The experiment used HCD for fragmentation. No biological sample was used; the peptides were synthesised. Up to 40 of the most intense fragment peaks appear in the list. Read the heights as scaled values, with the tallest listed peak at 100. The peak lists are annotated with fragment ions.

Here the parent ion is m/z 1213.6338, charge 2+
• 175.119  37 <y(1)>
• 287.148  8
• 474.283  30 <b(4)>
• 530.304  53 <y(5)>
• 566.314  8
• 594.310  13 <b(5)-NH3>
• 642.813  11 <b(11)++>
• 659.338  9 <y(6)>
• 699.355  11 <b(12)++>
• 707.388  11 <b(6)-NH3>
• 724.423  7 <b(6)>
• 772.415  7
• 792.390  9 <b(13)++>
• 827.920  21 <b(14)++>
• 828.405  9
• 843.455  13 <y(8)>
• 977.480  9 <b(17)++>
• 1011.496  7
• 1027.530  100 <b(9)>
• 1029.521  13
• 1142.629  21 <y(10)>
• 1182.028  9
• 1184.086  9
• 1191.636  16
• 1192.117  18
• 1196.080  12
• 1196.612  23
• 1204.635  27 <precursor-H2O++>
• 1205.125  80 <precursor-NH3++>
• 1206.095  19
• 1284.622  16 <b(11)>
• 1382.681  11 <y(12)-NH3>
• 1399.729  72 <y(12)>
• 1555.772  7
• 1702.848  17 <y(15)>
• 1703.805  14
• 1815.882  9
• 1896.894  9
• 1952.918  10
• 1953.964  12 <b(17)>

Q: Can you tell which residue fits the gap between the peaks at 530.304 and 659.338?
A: It works out to 129.034, which fits glutamate (E) (residue mass 129.043).

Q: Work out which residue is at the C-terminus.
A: Residue: arginine (R).

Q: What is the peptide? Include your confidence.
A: GLFRHLSTDQELWALEGNLAR (confidence 0.99)